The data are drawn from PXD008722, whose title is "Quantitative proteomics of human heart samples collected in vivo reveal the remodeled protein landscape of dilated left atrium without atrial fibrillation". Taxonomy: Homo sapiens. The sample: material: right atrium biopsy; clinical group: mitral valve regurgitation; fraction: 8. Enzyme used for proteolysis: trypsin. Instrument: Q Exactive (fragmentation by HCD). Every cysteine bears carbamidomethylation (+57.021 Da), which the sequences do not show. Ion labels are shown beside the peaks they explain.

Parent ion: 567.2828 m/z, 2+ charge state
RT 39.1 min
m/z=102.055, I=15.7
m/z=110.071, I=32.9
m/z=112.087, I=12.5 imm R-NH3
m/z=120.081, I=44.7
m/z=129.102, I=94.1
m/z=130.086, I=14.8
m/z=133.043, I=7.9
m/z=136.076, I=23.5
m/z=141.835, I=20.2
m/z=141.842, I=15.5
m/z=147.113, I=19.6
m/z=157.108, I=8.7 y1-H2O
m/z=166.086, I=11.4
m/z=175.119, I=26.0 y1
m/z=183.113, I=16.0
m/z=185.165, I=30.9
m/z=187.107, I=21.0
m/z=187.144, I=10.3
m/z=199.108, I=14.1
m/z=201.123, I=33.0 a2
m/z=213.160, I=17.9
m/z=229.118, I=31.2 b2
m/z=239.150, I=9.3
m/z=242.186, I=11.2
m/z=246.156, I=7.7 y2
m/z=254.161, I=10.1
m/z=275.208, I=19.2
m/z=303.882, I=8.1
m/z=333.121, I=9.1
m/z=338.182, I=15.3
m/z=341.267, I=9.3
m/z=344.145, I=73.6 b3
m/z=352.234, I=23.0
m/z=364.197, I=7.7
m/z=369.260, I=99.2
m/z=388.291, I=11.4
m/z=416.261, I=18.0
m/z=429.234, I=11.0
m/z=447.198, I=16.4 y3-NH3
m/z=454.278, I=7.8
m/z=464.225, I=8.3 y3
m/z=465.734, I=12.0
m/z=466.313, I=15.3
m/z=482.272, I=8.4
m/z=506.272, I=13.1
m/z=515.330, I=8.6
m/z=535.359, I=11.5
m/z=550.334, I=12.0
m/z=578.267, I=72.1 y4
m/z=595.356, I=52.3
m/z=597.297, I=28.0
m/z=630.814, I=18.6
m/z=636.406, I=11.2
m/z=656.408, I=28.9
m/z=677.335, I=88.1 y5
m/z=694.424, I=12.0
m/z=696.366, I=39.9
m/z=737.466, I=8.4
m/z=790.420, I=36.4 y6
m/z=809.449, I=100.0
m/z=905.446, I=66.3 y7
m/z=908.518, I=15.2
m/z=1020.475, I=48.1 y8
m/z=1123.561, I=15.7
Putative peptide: LDDLVNW(diox)AR
Confidence: very likely
Competing matches: none in contention
Chemical formula: C49H76N14O17
Calculated monoisotopic mass: 1132.5513 Da
Precursor mass error: -0.2 ppm
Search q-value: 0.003
Protein: NADH dehydrogenase [ubiquinone] iron-sulfur protein 7, mitochondrial (NDUFS7, O75251)
Protein's organism: Homo sapiens
Residues the ladder does not order: none